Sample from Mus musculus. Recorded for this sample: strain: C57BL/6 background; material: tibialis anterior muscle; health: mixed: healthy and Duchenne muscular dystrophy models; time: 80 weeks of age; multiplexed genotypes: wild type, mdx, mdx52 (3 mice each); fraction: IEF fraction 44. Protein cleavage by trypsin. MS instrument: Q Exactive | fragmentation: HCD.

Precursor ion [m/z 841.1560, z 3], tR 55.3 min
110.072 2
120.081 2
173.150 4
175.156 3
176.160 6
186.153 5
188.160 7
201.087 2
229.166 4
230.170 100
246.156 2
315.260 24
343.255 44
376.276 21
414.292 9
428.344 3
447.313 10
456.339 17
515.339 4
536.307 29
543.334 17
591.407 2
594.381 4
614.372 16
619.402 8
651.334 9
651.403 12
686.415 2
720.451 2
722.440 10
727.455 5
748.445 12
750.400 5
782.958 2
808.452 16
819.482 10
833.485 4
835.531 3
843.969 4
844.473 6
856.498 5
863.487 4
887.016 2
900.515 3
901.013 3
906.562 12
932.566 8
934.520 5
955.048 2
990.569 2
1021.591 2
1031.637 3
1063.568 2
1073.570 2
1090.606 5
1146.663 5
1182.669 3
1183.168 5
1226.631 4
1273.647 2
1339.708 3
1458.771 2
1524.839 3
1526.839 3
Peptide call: (tmt)-IAEAIETGK(tmt)EDALAGFAK(tmt)
How sure: 99%
Other possibilities: none
Modified residues: a TMT 6/10/11-plex tag on the N-terminus, a TMT 6/10/11-plex tag on K9 and a TMT 6/10/11-plex tag on K18
Molecular formula: C105[13C]12H192N23[15N]3O34
Matched intensity: 63%
Organism: Mus musculus
Ion assignments:
F immonium: 120.081
int AE: 201.087
tag ion: 230.170
a1: 315.260
b1: 343.255
y1: 376.276
b2: 414.292
y2: 447.313
a3: 515.339
b3: 543.334
y3: 594.381
b4: 614.372
y4: 651.403
b9++: 686.415
y5: 722.440
b5: 727.455
y11++: 782.958
b11++: 808.452
y12++: 833.485
y6: 835.531
b12++: 843.969
b12++ iso1: 844.473
b6: 856.498
b13++: 900.515
b13++ iso1: 901.013
y7: 906.562
y8: 1021.591